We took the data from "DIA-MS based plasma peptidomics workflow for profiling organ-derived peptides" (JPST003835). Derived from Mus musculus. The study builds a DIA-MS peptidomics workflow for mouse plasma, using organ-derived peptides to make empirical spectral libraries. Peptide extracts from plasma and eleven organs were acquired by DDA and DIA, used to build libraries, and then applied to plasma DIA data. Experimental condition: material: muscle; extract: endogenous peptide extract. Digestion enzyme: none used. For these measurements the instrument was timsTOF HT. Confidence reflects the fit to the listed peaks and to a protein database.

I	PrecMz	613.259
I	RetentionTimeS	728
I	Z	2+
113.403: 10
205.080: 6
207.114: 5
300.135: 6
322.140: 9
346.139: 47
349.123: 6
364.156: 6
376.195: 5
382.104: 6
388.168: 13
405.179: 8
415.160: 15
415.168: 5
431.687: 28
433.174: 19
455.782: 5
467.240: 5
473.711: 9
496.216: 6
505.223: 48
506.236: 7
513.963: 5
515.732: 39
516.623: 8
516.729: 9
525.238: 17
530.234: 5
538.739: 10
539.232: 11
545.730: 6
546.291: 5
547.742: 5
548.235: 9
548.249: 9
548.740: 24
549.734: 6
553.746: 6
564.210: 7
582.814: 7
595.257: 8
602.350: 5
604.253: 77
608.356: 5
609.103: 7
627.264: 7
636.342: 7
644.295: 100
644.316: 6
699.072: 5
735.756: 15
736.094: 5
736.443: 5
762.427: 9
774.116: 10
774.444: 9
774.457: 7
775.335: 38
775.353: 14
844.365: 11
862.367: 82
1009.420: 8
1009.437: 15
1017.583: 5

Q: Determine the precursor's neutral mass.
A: 1224.503 Da = 2 × (m/z − 1.00728).

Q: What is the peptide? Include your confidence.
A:
1. ESFSMGSRGHM [99%]

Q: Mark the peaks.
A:
internal SFS 322.140
b(3)-H2O 346.139
b(3) 364.156
y(7)++ 388.168
y(8)++ 431.687
b(4)-H2O 433.174
y(9)-H2O++ 496.216
y(9)++ 505.223
b(10)++ 538.739
y(10)++ 548.740
b(5)-H2O 564.210
precursor-H2O++ 604.253
y(6)-NH3 627.264
y(6) 644.295
y(7) 775.335
y(8)-H2O 844.365
y(8) 862.367
y(9) 1009.437

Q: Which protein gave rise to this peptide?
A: Seminal vesicle secretory protein 4 (Svs4, P18419), residues 37 to 47.